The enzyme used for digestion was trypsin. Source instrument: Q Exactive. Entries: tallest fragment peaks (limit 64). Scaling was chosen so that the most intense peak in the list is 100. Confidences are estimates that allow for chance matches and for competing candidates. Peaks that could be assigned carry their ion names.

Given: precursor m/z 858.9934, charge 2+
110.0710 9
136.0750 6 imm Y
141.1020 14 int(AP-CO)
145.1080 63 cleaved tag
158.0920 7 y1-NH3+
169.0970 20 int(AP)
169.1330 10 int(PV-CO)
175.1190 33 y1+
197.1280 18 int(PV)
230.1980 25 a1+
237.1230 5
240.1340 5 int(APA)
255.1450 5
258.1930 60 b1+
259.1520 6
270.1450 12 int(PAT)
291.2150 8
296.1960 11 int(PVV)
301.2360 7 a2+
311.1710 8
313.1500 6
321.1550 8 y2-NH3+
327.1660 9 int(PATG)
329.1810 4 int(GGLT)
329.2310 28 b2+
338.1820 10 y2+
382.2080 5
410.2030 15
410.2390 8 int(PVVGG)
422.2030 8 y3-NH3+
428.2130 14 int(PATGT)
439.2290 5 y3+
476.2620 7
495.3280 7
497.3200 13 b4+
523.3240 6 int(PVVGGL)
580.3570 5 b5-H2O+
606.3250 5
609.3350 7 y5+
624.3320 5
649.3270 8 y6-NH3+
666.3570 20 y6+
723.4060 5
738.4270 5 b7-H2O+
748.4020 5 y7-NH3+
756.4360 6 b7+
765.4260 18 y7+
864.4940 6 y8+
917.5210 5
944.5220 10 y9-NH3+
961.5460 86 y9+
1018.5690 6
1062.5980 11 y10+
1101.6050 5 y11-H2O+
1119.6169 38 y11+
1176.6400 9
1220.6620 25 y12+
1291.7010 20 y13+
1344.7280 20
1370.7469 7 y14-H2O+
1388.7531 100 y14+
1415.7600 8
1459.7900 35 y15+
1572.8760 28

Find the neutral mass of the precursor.
(m/z − 1.00728) × 2 = 1715.972 Da.

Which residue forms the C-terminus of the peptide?
Arginine, symbol R.

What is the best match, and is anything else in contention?
(itraq4)-LAPATGTPVVGGLTYR - 0.99